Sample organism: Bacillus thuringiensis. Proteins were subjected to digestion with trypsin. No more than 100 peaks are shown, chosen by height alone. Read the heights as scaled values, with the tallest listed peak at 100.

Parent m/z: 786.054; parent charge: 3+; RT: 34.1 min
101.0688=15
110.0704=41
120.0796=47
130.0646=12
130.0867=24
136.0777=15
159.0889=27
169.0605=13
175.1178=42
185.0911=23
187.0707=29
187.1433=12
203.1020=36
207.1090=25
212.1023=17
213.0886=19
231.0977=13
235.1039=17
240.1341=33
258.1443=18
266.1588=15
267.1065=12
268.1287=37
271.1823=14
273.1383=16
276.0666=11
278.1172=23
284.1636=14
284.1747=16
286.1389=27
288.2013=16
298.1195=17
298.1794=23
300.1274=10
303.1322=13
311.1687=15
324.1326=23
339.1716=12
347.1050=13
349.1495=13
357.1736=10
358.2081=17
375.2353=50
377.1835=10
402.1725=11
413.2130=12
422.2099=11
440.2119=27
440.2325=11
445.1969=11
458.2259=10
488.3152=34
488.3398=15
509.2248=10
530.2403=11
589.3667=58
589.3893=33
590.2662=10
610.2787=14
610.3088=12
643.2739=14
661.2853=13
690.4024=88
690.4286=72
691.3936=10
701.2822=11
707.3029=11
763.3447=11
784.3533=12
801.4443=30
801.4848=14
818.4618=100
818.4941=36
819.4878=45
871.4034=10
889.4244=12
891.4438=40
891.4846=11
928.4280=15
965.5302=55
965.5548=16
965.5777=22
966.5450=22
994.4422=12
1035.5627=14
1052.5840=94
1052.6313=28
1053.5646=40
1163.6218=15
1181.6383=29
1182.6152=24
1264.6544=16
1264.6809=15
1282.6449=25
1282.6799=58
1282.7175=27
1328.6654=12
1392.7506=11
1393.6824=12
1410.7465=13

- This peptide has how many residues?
  Peptide length = 21 residues.

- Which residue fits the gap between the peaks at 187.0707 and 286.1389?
  The difference is 99.0682, which corresponds to valine (V), residue mass 99.0684.

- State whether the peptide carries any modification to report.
  No, none.

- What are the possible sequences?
  EGVATSTNWQTESFQTTLSLR
Confidence in the match: very strong, 99%

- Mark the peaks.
  immonium F: 120.0796
immonium W: 159.0889
b2-H2O: 169.0605
y1: 175.1178
int. TT-H2O: 185.0911
b2: 187.0707
int. TT: 203.1020
int. TE: 231.0977
a3: 258.1443
b3-H2O: 268.1287
b3: 286.1389
y2: 288.2013
b4-H2O: 339.1716
b4: 357.1736
y3-NH3: 358.2081
y3: 375.2353
int. FQT: 377.1835
b5-H2O: 440.2119
b5: 458.2259
y4: 488.3152
y5: 589.3667
y6: 690.4024
y7-NH3: 801.4443
y7: 818.4618
b9-H2O: 928.4280
y8: 965.5302
y9-NH3: 1035.5627
y9: 1052.5840
y10-H2O: 1163.6218
y10: 1181.6383
y11-H2O: 1264.6544
y11: 1282.6799
y12-NH3: 1393.6824
y12: 1410.7465